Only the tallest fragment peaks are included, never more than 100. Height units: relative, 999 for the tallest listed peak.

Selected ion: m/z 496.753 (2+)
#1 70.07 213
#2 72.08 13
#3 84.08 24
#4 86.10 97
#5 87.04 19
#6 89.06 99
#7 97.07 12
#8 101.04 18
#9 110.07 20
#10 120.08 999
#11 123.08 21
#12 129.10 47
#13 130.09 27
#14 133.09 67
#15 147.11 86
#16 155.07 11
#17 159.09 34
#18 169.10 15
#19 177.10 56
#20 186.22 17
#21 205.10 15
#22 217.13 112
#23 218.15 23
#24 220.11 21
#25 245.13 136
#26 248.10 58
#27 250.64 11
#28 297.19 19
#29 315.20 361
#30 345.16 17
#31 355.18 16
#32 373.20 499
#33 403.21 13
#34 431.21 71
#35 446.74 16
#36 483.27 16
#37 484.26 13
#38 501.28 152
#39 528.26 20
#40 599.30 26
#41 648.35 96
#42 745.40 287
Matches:
1) [+43.0058]-GFPFWPAK - firm
Theoretical neutral mass: 991.4916 Da
Source protein: MYND-type zinc finger-containing chromatin reader ZMYND8 (ZMYND8, Q9ULU4)
Protein positions: 287-294
Residues the ladder does not order: none
Peak assignments: 70.07 = imm. P, 84.08 = imm. K-NH3, 101.04 = b1, 120.08 = imm. F, 129.10 = y1-H2O, 130.09 = y1-NH3, 147.11 = y1, 159.09 = imm. W, 169.10 = int(PA), 217.13 = int(FP-CO), 218.15 = y2, 220.11 = a2, 245.13 = int(FP), 248.10 = b2, 297.19 = y3-H2O, 315.20 = y3, 345.16 = b3, 355.18 = int(WPA), 373.20 = y6^2+, 431.21 = int(PFW), 446.74 = y7^2+, 483.27 = y4-H2O, 484.26 = y4-NH3, 501.28 = y4, 528.26 = int(PFWP), 599.30 = int(PFWPA), 648.35 = y5, 745.40 = y6

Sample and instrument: The sample was sourced from Homo sapiens. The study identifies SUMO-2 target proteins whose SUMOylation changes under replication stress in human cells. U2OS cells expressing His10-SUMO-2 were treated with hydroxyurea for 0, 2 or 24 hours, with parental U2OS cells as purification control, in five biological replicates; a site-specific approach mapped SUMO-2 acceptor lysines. Experimental condition: strain: U2OS; treatment: hydroxyurea; time: 24 h; extract: His10-SUMO-2 conjugate purification (denaturing). The peptides result from digestion with trypsin. Note that fragmentation was by HCD.